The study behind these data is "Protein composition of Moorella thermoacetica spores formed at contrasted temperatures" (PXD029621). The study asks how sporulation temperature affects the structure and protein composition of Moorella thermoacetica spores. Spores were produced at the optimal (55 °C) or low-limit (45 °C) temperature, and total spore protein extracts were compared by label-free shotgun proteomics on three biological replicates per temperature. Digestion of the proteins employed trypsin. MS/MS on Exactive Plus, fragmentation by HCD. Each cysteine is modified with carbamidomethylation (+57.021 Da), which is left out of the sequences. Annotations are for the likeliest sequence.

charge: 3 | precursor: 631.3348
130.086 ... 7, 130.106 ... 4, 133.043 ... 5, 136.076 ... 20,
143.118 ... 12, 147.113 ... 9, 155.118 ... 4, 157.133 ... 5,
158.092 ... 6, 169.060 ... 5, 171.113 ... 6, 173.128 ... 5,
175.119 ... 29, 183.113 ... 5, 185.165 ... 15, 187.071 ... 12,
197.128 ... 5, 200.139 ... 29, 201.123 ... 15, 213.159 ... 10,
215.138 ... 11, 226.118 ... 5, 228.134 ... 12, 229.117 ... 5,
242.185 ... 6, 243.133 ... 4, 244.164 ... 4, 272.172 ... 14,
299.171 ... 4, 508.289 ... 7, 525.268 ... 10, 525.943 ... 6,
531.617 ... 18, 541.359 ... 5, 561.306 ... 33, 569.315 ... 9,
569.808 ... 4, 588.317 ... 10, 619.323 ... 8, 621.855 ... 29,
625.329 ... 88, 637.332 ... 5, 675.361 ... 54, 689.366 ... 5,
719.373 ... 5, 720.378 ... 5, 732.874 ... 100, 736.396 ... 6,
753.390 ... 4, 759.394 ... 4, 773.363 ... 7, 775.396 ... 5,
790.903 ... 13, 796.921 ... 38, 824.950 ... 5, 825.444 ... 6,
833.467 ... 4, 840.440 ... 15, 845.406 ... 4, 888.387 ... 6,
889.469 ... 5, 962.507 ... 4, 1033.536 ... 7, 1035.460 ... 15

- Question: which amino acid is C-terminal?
  Arginine, R.

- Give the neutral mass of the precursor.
  1890.983 Da = 3 × (m/z − 1.00728).

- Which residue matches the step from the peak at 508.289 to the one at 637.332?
  The peaks are 129.043 apart, matching glutamate (E) with residue mass 129.043.

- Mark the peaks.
  175.119 → y1 +R
508.289 → y4 +IYG
637.332 → y5 +E
736.396 → y6 +V
561.306 → y10 2+
675.361 → y12 2+ +VE
732.874 → y13 2+ +D
796.921 → y14 2+ +K
531.617 → y14 3+
569.315 → y15 3+ +L
588.317 → y16 3+ +G
187.071 → b2 +EG
158.092 → y1-NH3
619.323 → y5-H2O
719.373 → y6-NH3
169.060 → b2-H2O
525.268 → b5-H2O
625.329 → p-H2O 3+
143.118 → internal GL-CO
171.113 → internal GL
201.123 → internal VE-CO
215.138 → internal EI-CO
229.117 → internal VE
242.185 → internal LK
243.133 → internal EI
136.076 → Imm-Y

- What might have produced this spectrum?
  EGLKDVEGATRVEIYGR (confident, 99%)